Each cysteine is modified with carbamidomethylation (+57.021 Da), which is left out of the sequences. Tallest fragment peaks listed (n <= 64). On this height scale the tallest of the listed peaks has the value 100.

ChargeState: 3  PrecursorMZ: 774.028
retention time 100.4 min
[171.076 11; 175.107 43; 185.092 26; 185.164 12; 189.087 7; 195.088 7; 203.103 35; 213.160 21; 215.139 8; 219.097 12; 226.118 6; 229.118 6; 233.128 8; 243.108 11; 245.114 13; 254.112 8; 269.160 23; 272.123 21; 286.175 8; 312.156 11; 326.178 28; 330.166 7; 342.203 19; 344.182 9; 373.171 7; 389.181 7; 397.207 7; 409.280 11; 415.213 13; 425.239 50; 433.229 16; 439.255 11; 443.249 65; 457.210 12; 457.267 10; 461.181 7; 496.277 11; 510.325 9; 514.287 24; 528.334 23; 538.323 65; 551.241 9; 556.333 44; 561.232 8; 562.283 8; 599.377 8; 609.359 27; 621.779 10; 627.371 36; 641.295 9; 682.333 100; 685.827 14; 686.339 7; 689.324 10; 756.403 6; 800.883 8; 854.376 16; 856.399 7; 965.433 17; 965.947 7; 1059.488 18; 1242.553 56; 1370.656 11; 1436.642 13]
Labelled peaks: y2 (269.160), y3 (326.178), y4 2+ (229.118), y6 (682.333), y8 (854.376), y11 (1242.553), y11 2+ (621.779), y12 (1370.656), y12 2+ (685.827), y14 2+ (800.883), y19 2+ (1059.488), b2 (203.103), y15-NH3 2+ (856.399), b2-H2O (185.092), b3-H2O (272.123), b4-H2O (373.171), a2 (175.107), PYQ internal (389.181), SNQM internal (461.181), PQMGH internal (551.241), PYQGD internal (561.232)
Top hit: TTSTSNQMVKPYQGDPQMGHL (prob. 99%)
Modified residues: none
Calculated mass: 2319.0624 Da
Explained intensity: 40%
Neutral mass: 2319.062 Da
Specificity: one end was not made by the enzyme
Order taken from the database: S3-Q7, M8-V9, P11-Q13, G14-D15, P16-Q17, H20-L21

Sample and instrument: The biological material was derived from Phormidium sp. OSCR. Conditions of this sample: material: cell pellet; treatment: 13C-bicarbonate (2% 13C); setting: stirred photobioreactor, 16:8 h light:dark. The sample was digested using trypsin. The measurements used Q Exactive as the mass spectrometer and HCD for fragmentation.